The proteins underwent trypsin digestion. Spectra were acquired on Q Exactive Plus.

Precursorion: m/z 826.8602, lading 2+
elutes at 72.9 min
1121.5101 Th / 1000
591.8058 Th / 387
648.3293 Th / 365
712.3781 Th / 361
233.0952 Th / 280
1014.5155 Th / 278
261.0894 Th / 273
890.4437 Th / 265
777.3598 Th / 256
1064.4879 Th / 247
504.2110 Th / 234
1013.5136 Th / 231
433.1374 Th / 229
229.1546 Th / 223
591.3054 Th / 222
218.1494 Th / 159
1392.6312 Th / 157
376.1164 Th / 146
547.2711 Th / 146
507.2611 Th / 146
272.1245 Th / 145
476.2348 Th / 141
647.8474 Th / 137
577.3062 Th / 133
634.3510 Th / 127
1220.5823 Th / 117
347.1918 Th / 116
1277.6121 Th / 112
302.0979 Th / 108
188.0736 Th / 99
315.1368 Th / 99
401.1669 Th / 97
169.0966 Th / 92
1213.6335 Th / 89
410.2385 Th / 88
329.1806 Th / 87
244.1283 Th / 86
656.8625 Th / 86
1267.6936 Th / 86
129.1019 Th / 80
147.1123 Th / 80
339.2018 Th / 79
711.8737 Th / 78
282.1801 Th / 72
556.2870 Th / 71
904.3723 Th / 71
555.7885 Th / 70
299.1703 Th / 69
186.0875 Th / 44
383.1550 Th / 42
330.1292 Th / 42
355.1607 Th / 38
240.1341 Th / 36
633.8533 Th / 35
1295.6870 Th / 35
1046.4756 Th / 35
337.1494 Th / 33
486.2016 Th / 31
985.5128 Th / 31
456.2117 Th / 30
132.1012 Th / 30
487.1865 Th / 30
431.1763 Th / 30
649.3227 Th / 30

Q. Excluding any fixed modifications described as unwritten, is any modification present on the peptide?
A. Yes, list propionamide on C7.

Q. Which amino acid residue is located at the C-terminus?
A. Lysine [K].

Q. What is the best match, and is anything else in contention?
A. MEDGVGC(pam)LETAEEAK [highly likely, 90%]

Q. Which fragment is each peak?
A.
1121.5101 → y10
233.0952 → a2
261.0894 → b2
890.4437 → y8
777.3598 → y7
1064.4879 → y9
433.1374 → b4
218.1494 → y2
1392.6312 → y13
376.1164 → b3
547.2711 → y5
272.1245 → DGV internal
476.2348 → y4
1220.5823 → y11
347.1918 → y3
1277.6121 → y12
302.0979 → EDG internal
401.1669 → EDGV internal
329.1806 → y3-18
129.1019 → y1-18
147.1123 → y1
330.1292 → AEE internal
1046.4756 → y9-18
431.1763 → ETAE internal